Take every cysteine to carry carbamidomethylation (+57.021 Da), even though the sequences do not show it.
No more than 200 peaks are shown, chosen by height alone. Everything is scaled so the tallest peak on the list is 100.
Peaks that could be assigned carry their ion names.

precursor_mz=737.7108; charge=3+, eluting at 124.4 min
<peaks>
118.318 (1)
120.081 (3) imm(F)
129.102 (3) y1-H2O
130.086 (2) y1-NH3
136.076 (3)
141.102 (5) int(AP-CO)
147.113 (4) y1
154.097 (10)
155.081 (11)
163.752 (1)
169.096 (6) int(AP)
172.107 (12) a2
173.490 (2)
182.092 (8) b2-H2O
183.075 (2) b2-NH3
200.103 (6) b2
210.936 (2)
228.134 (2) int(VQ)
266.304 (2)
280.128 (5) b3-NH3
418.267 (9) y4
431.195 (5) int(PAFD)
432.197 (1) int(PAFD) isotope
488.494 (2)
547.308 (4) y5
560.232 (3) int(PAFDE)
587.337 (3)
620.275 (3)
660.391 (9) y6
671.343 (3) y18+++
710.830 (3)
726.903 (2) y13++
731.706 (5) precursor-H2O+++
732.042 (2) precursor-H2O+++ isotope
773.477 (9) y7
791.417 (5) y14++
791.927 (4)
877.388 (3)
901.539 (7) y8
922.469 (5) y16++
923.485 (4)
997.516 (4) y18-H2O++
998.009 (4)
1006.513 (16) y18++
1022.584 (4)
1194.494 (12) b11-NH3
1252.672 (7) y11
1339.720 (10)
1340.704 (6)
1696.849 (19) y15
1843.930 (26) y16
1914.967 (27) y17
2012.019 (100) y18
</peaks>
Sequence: QAPAFDELSTEVQILETGIK plus a sodium ion in place of a proton (+21.982 Da), site not determined, good, 90%
From protein: ATP synthase subunit beta (atpD, P63679)

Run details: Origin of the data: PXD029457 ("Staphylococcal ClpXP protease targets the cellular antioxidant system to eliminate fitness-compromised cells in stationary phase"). Material from Staphylococcus aureus was analysed. Digestion protease: trypsin. For these measurements the instrument was Orbitrap Fusion Lumos.